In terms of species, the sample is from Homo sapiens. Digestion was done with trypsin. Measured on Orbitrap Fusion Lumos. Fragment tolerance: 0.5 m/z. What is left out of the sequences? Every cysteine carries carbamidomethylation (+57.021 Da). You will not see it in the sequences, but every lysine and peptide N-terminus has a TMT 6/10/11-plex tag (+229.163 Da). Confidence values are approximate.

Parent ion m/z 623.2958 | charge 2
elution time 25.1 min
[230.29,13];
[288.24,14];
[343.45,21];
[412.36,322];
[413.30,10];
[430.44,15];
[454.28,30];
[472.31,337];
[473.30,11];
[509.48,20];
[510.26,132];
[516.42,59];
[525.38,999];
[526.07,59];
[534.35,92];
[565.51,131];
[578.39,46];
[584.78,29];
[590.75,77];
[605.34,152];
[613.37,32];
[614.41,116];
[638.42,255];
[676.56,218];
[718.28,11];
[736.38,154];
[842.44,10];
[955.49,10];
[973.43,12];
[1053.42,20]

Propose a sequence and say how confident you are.
LS[Phospho]PS[Phospho]PSLR
Posterior probability: 95%

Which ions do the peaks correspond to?
472.31,y4
412.36,b2-H3PO4
638.42,y6-H3PO4
736.38,y6
510.26,b2
614.41,parent-H2O^2
454.28,y4-H2O
343.45,b1
1053.42,b7-H2O
509.48,b3-H3PO4
288.24,y2
973.43,b7-H3PO4
473.30,y4+i
413.30,b2-H3PO4+i

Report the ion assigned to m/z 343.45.
The peak at m/z 343.45 is the ion b1, which here means the first residue (L), charge 1+.

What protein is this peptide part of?
Zinc finger CCCH domain-containing protein 13 (ZC3H13, Q5T200), residues 206 to 213.

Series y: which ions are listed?
y2, y4 and y6.